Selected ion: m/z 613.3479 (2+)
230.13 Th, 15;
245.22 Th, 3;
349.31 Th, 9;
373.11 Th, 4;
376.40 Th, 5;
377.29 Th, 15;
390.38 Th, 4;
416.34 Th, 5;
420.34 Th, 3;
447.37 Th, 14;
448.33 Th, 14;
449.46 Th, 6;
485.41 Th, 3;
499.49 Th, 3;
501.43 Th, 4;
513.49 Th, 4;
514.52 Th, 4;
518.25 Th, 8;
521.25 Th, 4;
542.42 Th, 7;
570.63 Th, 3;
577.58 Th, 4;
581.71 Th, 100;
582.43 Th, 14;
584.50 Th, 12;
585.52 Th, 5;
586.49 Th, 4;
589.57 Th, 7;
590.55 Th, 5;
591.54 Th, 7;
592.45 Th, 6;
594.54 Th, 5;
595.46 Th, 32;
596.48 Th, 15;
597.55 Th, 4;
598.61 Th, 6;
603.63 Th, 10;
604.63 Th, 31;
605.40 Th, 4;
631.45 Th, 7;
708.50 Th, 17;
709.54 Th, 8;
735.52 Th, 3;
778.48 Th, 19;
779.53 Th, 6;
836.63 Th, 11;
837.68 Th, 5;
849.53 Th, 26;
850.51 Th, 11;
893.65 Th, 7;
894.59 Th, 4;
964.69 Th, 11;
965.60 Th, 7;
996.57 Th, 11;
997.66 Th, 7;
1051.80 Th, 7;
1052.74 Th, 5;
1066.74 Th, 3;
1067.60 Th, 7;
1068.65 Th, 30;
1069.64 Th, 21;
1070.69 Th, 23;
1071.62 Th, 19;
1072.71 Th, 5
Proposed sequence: [TMT6plex]-FAFIQGASR - 99%
Mods: a TMT 6/10/11-plex tag on the N-terminus; Precursor mass error: -0.4 ppm; Bonds covered: 7 of 8; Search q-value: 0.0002; Protein match: Probable short chain dehydrogenase (Synpcc7942_2584, Q31K05); Residues: 9-17; Measured neutral mass: 1224.681 Da; Order not fixed by the main ion series: S8-R9
Fragment matches: 245.22 y2-NH3; 349.31 a1; 377.29 b1; 420.34 a2; 448.33 b2; 449.46 b2 13C; 518.25 y5; 595.46 b3; 596.48 b3 13C; 604.63 p-H2O 2+; 631.45 y6; 708.50 b4; 709.54 b4 13C; 778.48 y7; 779.53 y7 13C; 836.63 b5; 837.68 b5 13C; 849.53 y8; 850.51 y8 13C; 893.65 b6; 894.59 b6 13C; 964.69 b7; 965.60 b7 13C

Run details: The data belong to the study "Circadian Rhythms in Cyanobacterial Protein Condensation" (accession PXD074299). The sample was obtained from Synechococcus elongatus PCC 7942 = FACHB-805. Conditions of this sample: strain: PCC 7942; time: dusk; extract: insoluble pellet fraction. Proteins were proteolysed with trypsin. Note that the data were acquired on Orbitrap Fusion Lumos with CID fragmentation. Fragments were measured at unit resolution, so match them within 0.5 m/z.